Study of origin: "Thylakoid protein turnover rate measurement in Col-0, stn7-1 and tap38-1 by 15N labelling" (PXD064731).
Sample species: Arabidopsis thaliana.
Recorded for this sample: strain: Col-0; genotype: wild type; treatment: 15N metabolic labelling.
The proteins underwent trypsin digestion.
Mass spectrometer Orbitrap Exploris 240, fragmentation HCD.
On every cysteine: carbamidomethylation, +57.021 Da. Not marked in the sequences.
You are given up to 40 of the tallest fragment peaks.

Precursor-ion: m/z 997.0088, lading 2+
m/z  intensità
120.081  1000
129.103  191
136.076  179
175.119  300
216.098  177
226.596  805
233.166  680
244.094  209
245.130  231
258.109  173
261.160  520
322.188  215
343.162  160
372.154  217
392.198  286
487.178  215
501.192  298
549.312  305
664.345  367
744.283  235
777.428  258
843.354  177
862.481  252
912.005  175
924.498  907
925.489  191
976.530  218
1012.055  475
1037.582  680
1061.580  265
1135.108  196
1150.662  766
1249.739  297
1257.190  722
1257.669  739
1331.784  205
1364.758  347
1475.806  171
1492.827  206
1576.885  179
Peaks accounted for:
- 120.081: immonium F
- 924.498: y7
- 1150.662: y9
- 233.166: internal LF-CO
- 1037.582: y8
- 261.160: internal LF
- 664.345: y5
- 1364.758: y11
- 549.312: y4
- 175.119: y1
- 501.192: b4
- 1249.739: y10
- 777.428: y6
- 744.283: b6
- 372.154: b3
- 322.188: y2
- 487.178: internal NEQD
- 244.094: internal NE
- 1492.827: y12
- 843.354: b7
- 216.098: internal NE-CO
- 258.109: b2
- 1475.806: y12-NH3
- 343.162: internal VNE
Best candidate: [Carbamyl]-DVNEQDVLLFIDNIFR, favoured
Measured neutral mass: 1992.003 Da